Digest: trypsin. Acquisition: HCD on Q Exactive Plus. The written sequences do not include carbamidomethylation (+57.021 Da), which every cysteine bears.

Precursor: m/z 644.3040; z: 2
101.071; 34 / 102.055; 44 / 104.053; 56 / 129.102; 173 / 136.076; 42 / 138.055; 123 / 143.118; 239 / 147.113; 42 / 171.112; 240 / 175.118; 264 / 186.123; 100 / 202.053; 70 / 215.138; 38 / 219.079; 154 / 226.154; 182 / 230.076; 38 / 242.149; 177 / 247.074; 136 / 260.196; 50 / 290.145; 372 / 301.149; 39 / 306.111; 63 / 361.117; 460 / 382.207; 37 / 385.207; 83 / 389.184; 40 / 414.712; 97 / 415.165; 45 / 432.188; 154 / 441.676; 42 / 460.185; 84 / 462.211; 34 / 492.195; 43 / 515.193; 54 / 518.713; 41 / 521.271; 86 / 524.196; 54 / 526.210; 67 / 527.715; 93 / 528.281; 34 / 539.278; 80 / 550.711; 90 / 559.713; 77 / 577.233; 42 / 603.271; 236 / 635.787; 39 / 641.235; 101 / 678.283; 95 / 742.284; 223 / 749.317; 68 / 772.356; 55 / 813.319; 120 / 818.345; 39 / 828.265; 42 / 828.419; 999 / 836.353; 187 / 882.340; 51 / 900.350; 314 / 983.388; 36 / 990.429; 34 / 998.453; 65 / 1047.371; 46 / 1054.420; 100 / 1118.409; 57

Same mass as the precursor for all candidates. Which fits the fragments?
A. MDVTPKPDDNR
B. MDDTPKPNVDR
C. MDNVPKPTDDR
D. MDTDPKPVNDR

C - MDNVPKPTDDR.

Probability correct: 99%
Assignments:
ion	m/z
imm M	104.05
y(1)	175.12
a(2)	219.08
int. PK	226.15
int. DN	230.08
b(2)	247.07
y(2)	290.15
b(3)	361.12
y(7)^2+	414.71
a(4)	432.19
b(4)	460.19
y(9)^2+	521.27
int. PKPTD	539.28
y(5)	603.27
precursor-17^2+	635.79
y(7)	828.42
b(9)	998.45